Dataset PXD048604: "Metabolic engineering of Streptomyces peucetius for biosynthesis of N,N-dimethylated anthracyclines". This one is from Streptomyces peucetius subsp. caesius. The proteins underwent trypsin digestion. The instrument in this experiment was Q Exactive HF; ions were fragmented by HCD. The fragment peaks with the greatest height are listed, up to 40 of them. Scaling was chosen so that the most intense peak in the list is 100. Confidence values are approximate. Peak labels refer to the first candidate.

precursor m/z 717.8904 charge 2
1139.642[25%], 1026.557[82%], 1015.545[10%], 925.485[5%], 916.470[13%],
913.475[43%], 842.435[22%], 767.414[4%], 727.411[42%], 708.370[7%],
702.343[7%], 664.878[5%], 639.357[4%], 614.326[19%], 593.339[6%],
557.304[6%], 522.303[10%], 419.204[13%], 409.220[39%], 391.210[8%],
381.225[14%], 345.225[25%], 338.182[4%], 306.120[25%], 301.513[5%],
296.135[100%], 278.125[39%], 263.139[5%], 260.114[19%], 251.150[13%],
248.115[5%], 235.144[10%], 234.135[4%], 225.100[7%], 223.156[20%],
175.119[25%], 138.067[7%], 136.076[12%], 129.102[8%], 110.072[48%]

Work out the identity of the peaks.
b3 = 296.135 | y10 = 1026.557 | immonium H = 110.072 | y9 = 913.475 | y7 = 727.411 | b3-H2O = 278.125 | b4 = 409.220 | y1 = 175.119 | y11 = 1139.642 | y3 = 345.225 | y8 = 842.435 | internal-HI-CO = 223.156 | y6 = 614.326 | a4 = 381.225 | internal-HI = 251.150 | b5 = 522.303 | b4-H2O = 391.210 | internal-SH = 225.100 | b7 = 708.370 | y5 = 557.304 | b6 = 593.339 | internal-SHI = 338.182

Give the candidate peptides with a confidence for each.
ASHILADLGPDAVR, probability 99%

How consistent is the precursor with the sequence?
Error in ppm: +2.5 (calculated m/z 717.8886).

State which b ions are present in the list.
b3, b4, b5, b6 and b7.

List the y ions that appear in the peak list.
y1, y3, y5, y6, y7, y8, y9, y10 and y11.